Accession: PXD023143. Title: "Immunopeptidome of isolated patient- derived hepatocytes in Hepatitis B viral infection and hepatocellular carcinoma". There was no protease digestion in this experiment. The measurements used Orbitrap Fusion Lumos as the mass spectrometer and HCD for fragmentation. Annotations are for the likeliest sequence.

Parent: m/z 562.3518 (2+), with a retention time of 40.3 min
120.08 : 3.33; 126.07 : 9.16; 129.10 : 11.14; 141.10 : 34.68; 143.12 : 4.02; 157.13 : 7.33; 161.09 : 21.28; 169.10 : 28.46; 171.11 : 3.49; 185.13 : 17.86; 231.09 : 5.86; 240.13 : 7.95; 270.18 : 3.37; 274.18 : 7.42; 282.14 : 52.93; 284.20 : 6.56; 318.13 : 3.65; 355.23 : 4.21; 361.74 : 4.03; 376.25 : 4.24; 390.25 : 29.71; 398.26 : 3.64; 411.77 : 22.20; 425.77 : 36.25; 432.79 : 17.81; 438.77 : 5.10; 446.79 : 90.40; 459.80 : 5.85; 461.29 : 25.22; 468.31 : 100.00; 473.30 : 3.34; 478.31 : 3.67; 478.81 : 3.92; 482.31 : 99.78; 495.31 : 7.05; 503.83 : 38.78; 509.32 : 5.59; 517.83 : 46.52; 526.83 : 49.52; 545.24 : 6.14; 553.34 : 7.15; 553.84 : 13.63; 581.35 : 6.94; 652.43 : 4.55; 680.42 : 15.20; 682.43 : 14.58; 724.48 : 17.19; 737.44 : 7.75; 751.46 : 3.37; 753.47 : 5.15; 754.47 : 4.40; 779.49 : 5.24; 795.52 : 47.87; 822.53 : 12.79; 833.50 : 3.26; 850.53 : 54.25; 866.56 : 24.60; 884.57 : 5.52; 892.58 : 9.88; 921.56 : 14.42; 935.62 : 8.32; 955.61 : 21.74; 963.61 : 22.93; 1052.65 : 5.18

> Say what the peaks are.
{"161.09": "y2 +AA", "274.18": "y3 +I", "884.57": "y9", "955.61": "y10 +A", "478.31": "y10^2", "1052.65": "y11 +P", "526.83": "y11^2", "169.10": "b2 +AP", "240.13": "b3 +A", "581.35": "b6 +GRK", "680.42": "b7 +V", "737.44": "b8 +G", "850.53": "b9 +L", "425.77": "b9^2", "963.61": "b10 +I", "482.31": "b10^2", "517.83": "b11^2 +A", "833.50": "b9-NH3", "473.30": "b10-H2O^2", "141.10": "a2", "652.43": "a7", "822.53": "a9", "935.62": "a10", "553.34": "precursor-H2O^2", "143.12": "internal-GL-CO", "157.13": "internal-IA-CO", "171.11": "internal-GL", "185.13": "internal-IA", "270.18": "internal-VGL", "284.20": "internal-GLI", "355.23": "internal-GLIA", "478.81": "y10^2+i"}

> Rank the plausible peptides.
APAGRKVGLIAA
P(correct): 99%
Competing matches: n/a

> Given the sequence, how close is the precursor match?
Calculation gives m/z 562.3509, hence an error of +1.5 ppm.

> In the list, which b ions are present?
b2, b3, b6, b7, b8, b9, b10 and b11.

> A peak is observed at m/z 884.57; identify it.
That's y9 at m/z 884.57, in other words the last 9 residues (GRKVGLIAA), charge 1+.